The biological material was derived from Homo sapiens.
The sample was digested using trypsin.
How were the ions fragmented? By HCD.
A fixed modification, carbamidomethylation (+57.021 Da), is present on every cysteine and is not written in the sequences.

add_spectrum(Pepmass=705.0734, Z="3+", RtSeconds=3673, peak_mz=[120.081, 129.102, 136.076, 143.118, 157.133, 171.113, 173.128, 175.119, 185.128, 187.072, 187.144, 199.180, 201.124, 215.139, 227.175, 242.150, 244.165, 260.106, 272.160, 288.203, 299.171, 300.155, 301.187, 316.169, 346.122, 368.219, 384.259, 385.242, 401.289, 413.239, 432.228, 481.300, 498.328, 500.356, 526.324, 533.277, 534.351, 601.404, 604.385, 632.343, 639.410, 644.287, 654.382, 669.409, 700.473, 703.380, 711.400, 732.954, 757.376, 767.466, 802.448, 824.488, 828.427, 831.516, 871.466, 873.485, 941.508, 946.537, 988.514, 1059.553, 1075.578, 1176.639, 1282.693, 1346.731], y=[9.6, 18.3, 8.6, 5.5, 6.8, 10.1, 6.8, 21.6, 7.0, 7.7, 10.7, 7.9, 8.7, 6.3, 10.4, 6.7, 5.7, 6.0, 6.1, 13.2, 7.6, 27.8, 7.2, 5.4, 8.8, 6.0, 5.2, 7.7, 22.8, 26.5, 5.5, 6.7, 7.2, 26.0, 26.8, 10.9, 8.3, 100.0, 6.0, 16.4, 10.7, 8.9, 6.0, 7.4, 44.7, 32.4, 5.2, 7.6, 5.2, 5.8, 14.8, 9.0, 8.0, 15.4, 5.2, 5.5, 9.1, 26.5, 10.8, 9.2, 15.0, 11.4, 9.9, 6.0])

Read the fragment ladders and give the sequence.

The precursor sits at m/z 705.0734 with charge 3+, so the neutral mass is 2112.198 Da.

Stepping through the y ions from the C-terminus, beginning from water plus a proton (19.018):
y1 175.119: +156.101 = R
y2 288.203: +113.084 = L/I
y3 401.289: +113.086 = L/I
y4 500.356: +99.067 = V
y5 601.404: +101.048 = T
y6 700.473: +99.069 = V
y7 831.516: +131.043 = M
y8 946.537: +115.021 = D
y9 1075.578: +129.041 = E
y10 1176.639: +101.061 = T
y12 1346.731: +170.092 = tentatively A + V, or G + L/I, order unknown
Delta mass, final y ion to intact peptide (MH+): 766.47 = residues left unassigned

b series, reading in from the N-terminus, initial value a proton (1.007):
b2 171.113: +170.106 = tentatively A + V, or G + L/I, order unknown
b3 300.155: +129.042 = E
b4 413.239: +113.084 = L/I
b5 526.324: +113.085 = L/I
b6 639.410: +113.086 = L/I
b7 767.466: +128.056 = Q
b8 824.488: +57.022 = G
b? 1282.693: +458.205 = residues left unassigned

The complement of y 1176.639 lies 113.09 from b 824.488: L/I

Together the steps give (170.106 Da)ELLLQGLTEDMVTVLLR, with each open stretch written as its mass. Read L as L or I.

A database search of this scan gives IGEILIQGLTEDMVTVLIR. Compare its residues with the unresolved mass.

The gap of 170.106 is IG, calculated 170.106.
The whole peptide comes to 2112.186 Da, against 2112.198 measured.

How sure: almost certain
Annotated peaks:
mz,ion
143.118,a2
171.113,b2
173.128,int VT-CO
175.119,y1
187.072,int GE
187.144,int LT-CO
199.180,int IL-CO
201.124,int VT
215.139,int LT
227.175,int IL
242.150,int IQ
272.160,a3
288.203,y2
299.171,int IQG
300.155,b3
346.122,int TED
384.259,y3-NH3
385.242,a4
401.289,y3
413.239,b4
498.328,a5
500.356,y4
526.324,b5
601.404,y5
639.410,b6
700.473,y6
767.466,b7
824.488,b8
831.516,y7
946.537,y8
1075.578,y9
1176.639,y10
1282.693,b12
1346.731,y12